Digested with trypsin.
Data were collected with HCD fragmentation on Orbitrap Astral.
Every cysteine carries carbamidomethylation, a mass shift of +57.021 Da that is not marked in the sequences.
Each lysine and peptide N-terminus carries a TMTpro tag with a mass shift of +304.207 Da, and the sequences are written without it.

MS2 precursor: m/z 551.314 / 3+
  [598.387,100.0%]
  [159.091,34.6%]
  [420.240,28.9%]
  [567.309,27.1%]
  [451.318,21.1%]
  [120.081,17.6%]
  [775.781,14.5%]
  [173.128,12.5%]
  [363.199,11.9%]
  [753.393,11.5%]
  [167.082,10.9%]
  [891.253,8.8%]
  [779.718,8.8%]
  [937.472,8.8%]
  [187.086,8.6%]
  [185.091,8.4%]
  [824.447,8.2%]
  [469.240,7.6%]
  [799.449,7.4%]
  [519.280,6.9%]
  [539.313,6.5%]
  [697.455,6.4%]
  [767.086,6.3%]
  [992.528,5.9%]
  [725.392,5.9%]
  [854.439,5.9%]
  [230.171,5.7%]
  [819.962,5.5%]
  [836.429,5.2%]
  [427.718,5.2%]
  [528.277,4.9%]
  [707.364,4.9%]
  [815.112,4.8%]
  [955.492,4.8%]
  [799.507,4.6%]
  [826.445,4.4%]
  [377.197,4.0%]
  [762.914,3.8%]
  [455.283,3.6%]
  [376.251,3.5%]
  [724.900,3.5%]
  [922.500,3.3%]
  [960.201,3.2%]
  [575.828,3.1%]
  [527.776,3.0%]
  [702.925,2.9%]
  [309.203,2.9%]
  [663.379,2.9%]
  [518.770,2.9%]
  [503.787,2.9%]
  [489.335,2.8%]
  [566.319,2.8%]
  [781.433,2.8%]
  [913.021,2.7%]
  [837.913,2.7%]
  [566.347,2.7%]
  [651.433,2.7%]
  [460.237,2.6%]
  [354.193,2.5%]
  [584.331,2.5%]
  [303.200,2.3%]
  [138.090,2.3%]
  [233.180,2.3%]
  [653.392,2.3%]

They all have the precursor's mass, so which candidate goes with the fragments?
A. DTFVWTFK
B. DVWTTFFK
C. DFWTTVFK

C
b and y ions that find a matching peak: 4 for A, 4 for B and 8 for C.

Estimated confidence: secure
Marked peaks: 598.387 y2, 159.091 immonium W, 420.240 b1, 567.309 b2, 451.318 y1, 120.081 immonium F, 753.393 b3, 937.472 b5-18, 539.313 a2, 697.455 y3, 725.392 a3, 854.439 b4, 836.429 b4-18, 955.492 b5, 826.445 a4